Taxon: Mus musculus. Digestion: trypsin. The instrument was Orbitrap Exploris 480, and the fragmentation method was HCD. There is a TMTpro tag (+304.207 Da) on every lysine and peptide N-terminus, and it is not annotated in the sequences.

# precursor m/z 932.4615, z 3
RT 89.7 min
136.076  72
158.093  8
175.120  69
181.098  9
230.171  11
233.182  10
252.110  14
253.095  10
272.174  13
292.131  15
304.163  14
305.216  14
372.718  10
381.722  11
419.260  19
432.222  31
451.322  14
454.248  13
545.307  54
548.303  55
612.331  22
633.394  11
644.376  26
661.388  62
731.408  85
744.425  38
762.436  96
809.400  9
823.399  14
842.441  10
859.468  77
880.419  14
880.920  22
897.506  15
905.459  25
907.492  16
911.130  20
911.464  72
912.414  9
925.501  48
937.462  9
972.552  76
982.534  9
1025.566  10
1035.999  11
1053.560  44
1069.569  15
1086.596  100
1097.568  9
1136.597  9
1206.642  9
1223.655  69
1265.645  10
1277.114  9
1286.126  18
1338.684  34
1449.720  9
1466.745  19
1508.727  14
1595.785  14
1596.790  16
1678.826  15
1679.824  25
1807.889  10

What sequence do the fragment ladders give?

Precursor (3+) at m/z 932.4615: neutral mass 2794.363 Da.

The y ladder begins at 19.018 (water plus a proton) and is read from the C-terminus:
y1 175.120: +156.102 = R
y2 304.163: +129.043 = E
y3 432.222: +128.059 = Q
y4 545.307: +113.085 = L/I
y5 644.376: +99.069 = V
y6 731.408: +87.032 = S
y7 859.468: +128.060 = Q
y8 972.552: +113.084 = L/I
y9 1086.596: +114.044 = N
y10 1223.655: +137.059 = H
y11 1338.684: +115.029 = D
y12 1466.745: +128.061 = Q
y13 1595.785: +129.040 = E
From the final y ion to the whole peptide (MH+): 1199.58 = unidentified residues

Start at 1.007 (a proton) and follow the b series from the N-terminus:
b1 419.260: +418.253 = N with the terminal +304.21
b2 548.303: +129.043 = E
b3 661.388: +113.085 = L/I
b4 762.436: +101.048 = T
b5 925.501: +163.065 = Y
b6 1053.560: +128.059 = Q

From b 1053.560, y 1595.785 and the neutral mass: 147.03 = M(+15.99)

The match is the peptide NELTYQM[Oxidation]EQDHNLQSVLQER. Its calculated mass is 2794.352 Da. Note that the steps do not separate L from I.

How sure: confident, 99%
Matched peaks: imm Y = 136.08; y1-NH3 = 158.09; y1 = 175.12; internal HN = 252.11; internal DH = 253.10; internal YQ = 292.13; y2 = 304.16; tag ion = 305.22; b1 = 419.26; y3 = 432.22; y4 = 545.31; b2 = 548.30; y10++ = 612.33; a3 = 633.39; y5 = 644.38; b3 = 661.39; y6 = 731.41; b4-H2O = 744.43; b4 = 762.44; y7-NH3 = 842.44; y7 = 859.47; a5 = 897.51; b5-H2O = 907.49; prec-CH4SO+++ = 911.13; b12++ = 912.41; b5 = 925.50; y8 = 972.55; a6 = 1025.57; b6 = 1053.56; y9-NH3 = 1069.57; y9 = 1086.60; b7-CH4SO = 1136.60; y10 = 1223.66; b8-CH4SO = 1265.65; y11 = 1338.68; y12-NH3 = 1449.72; y12 = 1466.75; b10-CH4SO = 1508.73; y13 = 1595.79; y13 isotope = 1596.79; y14-CH4SO = 1678.83; y14-CH4SO isotope = 1679.82